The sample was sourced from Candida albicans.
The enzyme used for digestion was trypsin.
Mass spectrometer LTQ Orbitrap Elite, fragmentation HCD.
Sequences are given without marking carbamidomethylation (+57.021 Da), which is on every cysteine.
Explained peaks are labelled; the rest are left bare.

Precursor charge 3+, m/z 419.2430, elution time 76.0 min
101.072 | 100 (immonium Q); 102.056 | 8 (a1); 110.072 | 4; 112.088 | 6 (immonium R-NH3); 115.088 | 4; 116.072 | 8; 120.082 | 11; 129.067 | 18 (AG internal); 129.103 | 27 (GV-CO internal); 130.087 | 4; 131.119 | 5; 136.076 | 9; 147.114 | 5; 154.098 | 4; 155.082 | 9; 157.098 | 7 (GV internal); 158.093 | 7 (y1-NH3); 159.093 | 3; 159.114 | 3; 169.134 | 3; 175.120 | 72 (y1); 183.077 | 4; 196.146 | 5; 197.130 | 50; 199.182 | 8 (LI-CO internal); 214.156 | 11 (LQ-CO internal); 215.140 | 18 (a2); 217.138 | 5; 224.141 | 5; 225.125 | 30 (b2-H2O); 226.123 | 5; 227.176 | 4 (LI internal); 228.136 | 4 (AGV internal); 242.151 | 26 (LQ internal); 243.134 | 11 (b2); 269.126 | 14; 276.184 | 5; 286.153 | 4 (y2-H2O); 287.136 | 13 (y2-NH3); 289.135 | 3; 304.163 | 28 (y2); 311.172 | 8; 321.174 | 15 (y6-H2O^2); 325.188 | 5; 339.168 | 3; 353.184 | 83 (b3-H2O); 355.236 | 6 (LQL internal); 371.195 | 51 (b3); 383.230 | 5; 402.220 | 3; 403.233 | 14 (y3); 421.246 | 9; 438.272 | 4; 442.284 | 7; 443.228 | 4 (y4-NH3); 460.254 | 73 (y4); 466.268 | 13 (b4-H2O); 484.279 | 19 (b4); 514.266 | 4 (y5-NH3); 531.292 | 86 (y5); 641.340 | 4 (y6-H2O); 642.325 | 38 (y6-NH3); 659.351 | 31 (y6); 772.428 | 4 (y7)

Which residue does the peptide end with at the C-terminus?
Arginine (R)

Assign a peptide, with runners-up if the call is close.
{"ELQLIQAGVER": "90%"}

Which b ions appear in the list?
b2, b3 and b4.